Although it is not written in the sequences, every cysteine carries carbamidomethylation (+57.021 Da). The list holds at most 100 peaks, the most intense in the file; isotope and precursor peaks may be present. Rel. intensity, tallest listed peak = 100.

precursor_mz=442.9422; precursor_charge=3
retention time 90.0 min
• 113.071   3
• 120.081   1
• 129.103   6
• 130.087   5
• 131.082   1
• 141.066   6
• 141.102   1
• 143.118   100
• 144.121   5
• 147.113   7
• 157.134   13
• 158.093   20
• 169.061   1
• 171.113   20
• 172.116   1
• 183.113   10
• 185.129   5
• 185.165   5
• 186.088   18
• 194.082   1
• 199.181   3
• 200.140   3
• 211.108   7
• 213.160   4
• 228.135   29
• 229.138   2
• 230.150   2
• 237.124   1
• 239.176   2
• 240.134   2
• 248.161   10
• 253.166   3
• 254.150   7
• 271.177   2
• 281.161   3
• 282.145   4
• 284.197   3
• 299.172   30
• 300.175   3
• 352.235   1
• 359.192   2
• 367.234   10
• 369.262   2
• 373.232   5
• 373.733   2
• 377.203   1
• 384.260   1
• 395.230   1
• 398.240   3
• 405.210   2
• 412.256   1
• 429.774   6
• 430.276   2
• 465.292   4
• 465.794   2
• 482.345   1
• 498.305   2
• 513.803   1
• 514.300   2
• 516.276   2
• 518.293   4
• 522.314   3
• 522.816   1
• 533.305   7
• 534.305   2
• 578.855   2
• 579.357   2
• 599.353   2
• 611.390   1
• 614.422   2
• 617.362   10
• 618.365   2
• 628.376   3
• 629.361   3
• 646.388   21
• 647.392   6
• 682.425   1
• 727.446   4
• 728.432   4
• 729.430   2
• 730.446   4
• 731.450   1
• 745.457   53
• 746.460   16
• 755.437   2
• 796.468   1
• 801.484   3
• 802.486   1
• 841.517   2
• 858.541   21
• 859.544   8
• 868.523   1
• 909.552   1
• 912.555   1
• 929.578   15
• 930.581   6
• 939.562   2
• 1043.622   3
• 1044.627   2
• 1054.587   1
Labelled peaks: 147.113 y1+, 248.161 y2+, 377.203 y3+, 533.305 y4+, 646.388 y5+, 745.457 y6+, 373.232 y6++, 858.541 y7+, 429.774 y7++, 929.578 y8+, 465.292 y8++, 1043.622 y9+, 522.314 y9++, 578.855 y10++, 171.113 b2+, 284.197 b3+, 398.240 b4+, 129.103 y1-H2O+, 130.087 y1-NH3+, 230.150 y2-H2O+, 359.192 y3-H2O+, 516.276 y4-NH3+, 628.376 y5-H2O+, 629.361 y5-NH3+, 727.446 y6-H2O+, 728.432 y6-NH3+, 841.517 y7-NH3+, 912.555 y8-NH3+, 513.803 y9-NH3++, 143.118 a2+, 157.134 AI-CO internal, 158.093 NA-CO internal, 185.129 AI internal, 185.165 IV-CO internal, 186.088 NA internal, 200.140 LN-CO internal, 213.160 IV internal, 228.135 LN internal, 299.172 LNA internal, 369.262 VIR internal, 412.256 LLNA internal, 482.345 IVIR internal, 498.305 VIRE internal, 144.121 a2+ isotope, 172.116 b2+ isotope, 229.138 LN internal isotope, 300.175 LNA internal isotope, 373.733 y6++ isotope, 430.276 y7++ isotope, 465.794 y8++ isotope, 514.300 y9-NH3++ isotope, 522.816 y9++ isotope, 534.305 y4+ isotope, 579.357 y10++ isotope, 647.392 y5+ isotope, 729.430 y6-NH3+ isotope, 746.460 y6+ isotope, 859.544 y7+ isotope, 930.581 y8+ isotope, 1044.627 y9+ isotope
Sequence: GLLNAIVIRETK - almost certain
Calculated monoisotopic mass: 1325.8031 Da
Backbone bonds with an ion: 10 of 11
Species: Mus musculus
Neutral mass: 1325.805 Da

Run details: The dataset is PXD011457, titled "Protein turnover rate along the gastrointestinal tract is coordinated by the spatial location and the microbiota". Derived from Mus musculus. Conditions of this sample: fraction: SAX fraction pH 11. The digestion used trypsin. Tandem mass spectra were obtained by HCD.